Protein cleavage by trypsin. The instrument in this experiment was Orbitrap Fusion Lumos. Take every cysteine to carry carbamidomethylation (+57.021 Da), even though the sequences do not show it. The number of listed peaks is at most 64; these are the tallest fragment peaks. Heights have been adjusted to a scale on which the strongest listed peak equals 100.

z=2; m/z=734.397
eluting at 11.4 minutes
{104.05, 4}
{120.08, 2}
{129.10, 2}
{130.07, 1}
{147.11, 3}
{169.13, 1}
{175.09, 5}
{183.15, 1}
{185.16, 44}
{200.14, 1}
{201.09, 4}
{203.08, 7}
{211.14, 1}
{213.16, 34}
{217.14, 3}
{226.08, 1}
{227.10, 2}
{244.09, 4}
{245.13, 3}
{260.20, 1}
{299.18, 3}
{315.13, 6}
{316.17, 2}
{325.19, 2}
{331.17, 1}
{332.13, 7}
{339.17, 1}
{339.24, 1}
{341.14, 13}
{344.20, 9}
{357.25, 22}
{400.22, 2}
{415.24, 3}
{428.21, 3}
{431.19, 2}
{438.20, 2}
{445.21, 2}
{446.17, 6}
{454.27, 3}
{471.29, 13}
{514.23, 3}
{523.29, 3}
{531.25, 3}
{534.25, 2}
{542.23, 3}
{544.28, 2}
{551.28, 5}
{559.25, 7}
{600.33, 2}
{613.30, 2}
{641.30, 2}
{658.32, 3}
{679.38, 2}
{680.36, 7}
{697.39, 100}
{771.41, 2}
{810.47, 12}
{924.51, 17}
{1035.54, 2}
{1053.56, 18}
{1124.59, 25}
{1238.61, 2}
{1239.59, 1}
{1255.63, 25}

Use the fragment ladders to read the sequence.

From precursor m/z 734.397 and charge 2+, the neutral mass comes to 1466.779 Da.

y series read C-terminus first; origin at water plus a proton (19.018):
y1 147.11: +128.09 = K
y2 260.20: +113.09 = L/I
y3 357.25: +97.05 = P
y4 471.29: +114.04 = N
y5 600.33: +129.04 = E
y6 697.39: +97.06 = P
y7 810.47: +113.08 = L/I
y8 924.51: +114.04 = N
y9 1053.56: +129.05 = E
y10 1124.59: +71.03 = A
y11 1255.63: +131.04 = M
Gap from the last y ion to MH+: 212.16 = a gap (could be L/I + V, in either order)

b series, read from the N-terminus, starting from a proton (1.007):
b2 213.16: +212.15 = a gap (could be L/I + V, in either order)
b3 344.20: +131.04 = M
b4 415.24: +71.04 = A
b5 544.28: +129.04 = E
b6 658.32: +114.04 = N
b7 771.41: +113.09 = L/I

Result: <212.15>MAENLPENPLK, incomplete where a mass is shown. Read L as L or I.

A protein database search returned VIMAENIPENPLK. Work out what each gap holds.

The gap of 212.15 is VI, calculated 212.152.
The whole peptide comes to 1466.780 Da, against 1466.779 measured.

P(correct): 99%
Peak identities: 104.05 -> M immonium, 129.10 -> y1-H2O, 147.11 -> y1, 175.09 -> int(MA-CO), 183.15 -> int(IP-CO), 185.16 -> a2, 201.09 -> int(AE), 203.08 -> int(MA), 211.14 -> int(IP), 213.16 -> b2, 217.14 -> int(IM-CO), 226.08 -> int(EN-H2O), 227.10 -> int(PE), 244.09 -> int(EN), 245.13 -> int(IM), 260.20 -> y2, 315.13 -> int(AEN), 316.17 -> int(IMA), 325.19 -> int(NIP), 332.13 -> int(MAE), 339.24 -> y3-H2O, 341.14 -> int(PEN), 344.20 -> b3, 357.25 -> y3, 415.24 -> b4, 428.21 -> int(AENI), 438.20 -> int(PENP), 445.21 -> int(IMAE), 446.17 -> int(MAEN), 454.27 -> y4-NH3, 471.29 -> y4, 544.28 -> b5, 551.28 -> int(PENPL), 600.33 -> y5, 641.30 -> b6-NH3, 658.32 -> b6, 680.36 -> y6-NH3, 697.39 -> y6, 771.41 -> b7, 810.47 -> y7, 924.51 -> y8, 1035.54 -> y9-H2O, 1053.56 -> y9, 1124.59 -> y10, 1238.61 -> y11-NH3, 1255.63 -> y11